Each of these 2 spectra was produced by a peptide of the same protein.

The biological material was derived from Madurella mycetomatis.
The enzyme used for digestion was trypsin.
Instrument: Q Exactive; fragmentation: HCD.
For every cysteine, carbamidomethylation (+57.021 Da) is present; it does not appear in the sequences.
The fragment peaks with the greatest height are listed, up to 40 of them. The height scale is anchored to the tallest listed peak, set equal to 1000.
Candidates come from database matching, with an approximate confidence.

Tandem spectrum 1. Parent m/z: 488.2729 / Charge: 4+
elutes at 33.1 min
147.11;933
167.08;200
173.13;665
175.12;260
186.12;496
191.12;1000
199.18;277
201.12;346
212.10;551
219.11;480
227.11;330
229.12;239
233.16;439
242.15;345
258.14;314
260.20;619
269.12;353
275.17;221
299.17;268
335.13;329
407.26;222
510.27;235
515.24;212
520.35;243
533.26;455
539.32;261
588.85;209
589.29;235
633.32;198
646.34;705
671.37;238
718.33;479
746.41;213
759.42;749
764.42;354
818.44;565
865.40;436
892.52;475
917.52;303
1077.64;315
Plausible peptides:
1. IQGPNYTVGKKEDLFIK | firm, 99%
Labelled peaks:
147.11: y(1)
260.20: y(2)
407.26: y(3)
520.35: y(4)
764.42: y(6)
892.52: y(7)
1077.64: y(9)
539.32: y(9)^2
588.85: y(10)^2
242.15: b(2)
299.17: b(3)
510.27: b(5)
746.41: y(6)-H2O
258.14: TVG internal
269.12: GPN internal

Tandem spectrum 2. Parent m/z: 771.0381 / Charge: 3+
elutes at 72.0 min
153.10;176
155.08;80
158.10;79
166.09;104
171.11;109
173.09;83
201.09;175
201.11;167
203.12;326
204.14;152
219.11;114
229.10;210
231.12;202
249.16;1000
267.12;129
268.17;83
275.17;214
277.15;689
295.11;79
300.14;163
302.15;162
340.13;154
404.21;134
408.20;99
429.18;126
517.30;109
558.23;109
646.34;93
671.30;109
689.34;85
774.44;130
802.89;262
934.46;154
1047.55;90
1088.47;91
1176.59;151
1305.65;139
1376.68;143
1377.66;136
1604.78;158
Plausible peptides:
1. LYMVAEPMAEELCKEIEAGK | firm, 99%
Labelled peaks:
204.14: y(2)
275.17: y(3)
404.21: y(4)
517.30: y(5)
646.34: y(6)
774.44: y(7)
934.46: y(8)
1047.55: y(9)
1176.59: y(10)
1305.65: y(11)
1376.68: y(12)
1604.78: y(14)
802.89: y(14)^2
277.15: b(2)
408.20: b(3)
1377.66: b(12)
689.34: b(6)-H2O
249.16: a(2)
171.11: VA internal
173.09: AE-CO internal
201.09: AE internal
201.11: PM-CO internal
203.12: MV-CO internal
229.10: PM internal
231.12: MV internal
267.12: YM-CO internal
295.11: YM internal
300.14: PMA internal
302.15: MVA internal
429.18: AEPM internal
558.23: PMAEE internal
671.30: PMAEEL internal

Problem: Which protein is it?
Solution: Elongation factor 2 (MMYC01_204380, A0A175W8E2).

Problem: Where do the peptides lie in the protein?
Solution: IQGPNYTVGKKEDLFIK (414-430), LYMVAEPMAEELCKEIEAGK (587-606).

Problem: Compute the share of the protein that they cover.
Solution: Coverage by residue: 37 of 846 (4%).